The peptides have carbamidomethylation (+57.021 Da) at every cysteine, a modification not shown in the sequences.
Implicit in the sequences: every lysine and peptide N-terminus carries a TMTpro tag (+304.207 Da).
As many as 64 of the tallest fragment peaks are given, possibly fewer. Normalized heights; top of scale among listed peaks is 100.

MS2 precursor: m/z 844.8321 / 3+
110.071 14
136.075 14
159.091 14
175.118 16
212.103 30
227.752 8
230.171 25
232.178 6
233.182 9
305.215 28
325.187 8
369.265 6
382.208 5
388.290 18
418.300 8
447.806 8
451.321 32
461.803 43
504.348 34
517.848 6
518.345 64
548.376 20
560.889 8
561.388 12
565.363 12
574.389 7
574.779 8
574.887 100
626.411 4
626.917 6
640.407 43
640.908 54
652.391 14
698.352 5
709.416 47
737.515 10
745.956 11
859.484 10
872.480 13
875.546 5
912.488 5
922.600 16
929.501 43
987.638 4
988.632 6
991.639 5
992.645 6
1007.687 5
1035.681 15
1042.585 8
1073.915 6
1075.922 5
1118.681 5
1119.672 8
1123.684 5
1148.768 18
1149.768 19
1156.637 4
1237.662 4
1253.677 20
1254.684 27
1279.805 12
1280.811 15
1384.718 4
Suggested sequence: KGQILMPNIGYGSNK [99%]
Molecular formula: C95[13C]21H193N23[15N]6O30S
Theoretical neutral mass: 2531.4715 Da
Intensity explained: 70%
Precursor neutral mass: 2531.474 Da
Peptide ends: one end was not made by the enzyme
Order not shown by the fragments: G2-Q3
Assigned peaks: 451.32 is y1, 565.36 is y2, 652.39 is y3, 709.42 is y4, 872.48 is y5, 929.50 is y6, 1042.59 is y7, 1156.64 is y8, 1253.68 is y9, 1384.72 is y10, 737.52 is b1, 369.27 is b1(2+), 922.60 is b3, 461.80 is b3(2+), 1035.68 is b4, 518.35 is b4(2+), 1148.77 is b5, 574.89 is b5(2+), 1279.81 is b6, 640.41 is b6(2+), 745.96 is b8(2+), 1007.69 is a4, 212.10 is internal PN, 325.19 is internal PNI, 382.21 is internal PNIG, 136.08 is imm Y, 305.22 is cleaved tag, 640.91 is b6(2+) 13C, 1149.77 is b5 13C, 1254.68 is y9 13C, 1280.81 is b6 13C

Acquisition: Source species: Homo sapiens. Experimental condition: material: cells. The peptides come from proteins digested with trypsin. Fragmentation was done with HCD.